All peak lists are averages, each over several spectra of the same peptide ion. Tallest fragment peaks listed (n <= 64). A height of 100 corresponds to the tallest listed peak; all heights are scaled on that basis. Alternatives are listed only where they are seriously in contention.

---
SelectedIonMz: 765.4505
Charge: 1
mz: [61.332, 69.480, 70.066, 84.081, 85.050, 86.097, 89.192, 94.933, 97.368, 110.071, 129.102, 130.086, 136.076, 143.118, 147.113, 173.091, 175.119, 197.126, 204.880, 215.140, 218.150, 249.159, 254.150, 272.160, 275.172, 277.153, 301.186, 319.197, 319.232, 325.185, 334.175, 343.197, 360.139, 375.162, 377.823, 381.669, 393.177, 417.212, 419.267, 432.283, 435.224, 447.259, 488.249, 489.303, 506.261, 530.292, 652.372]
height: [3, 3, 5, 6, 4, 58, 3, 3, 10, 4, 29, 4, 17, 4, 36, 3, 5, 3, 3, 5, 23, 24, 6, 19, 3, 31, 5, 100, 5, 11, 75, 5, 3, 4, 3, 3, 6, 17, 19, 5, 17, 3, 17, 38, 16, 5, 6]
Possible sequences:
  IYGITAK [0.99]
Mods: none
Theoretical neutral mass: 764.4432 Da
Matched intensity: 80%
Backbone bonds with an ion: 6 of 6
Protein: Oligopeptidase A (prlC, P27298)
Stretches of unproven order: none
Peak identities: 84.081: imm(K-NH3) | 86.097: imm(L/I) | 129.102: y1-H2O | 136.076: imm(Y) | 147.113: y1 | 173.091: internal TA | 197.126: internal IT-H2O | 215.140: internal IT | 218.150: y2 | 249.159: a2 | 254.150: internal GIT-H2O | 272.160: internal GIT | 277.153: b2 | 301.186: y3-H2O | 319.197: y3 | 334.175: b3 | 343.197: internal GITA | 419.267: a4 | 432.283: y4 | 435.224: internal YGIT | 447.259: b4 | 489.303: y5 | 530.292: b5-H2O | 652.372: y6

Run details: The sample originates from Escherichia coli. Fragment ions were generated by HCD.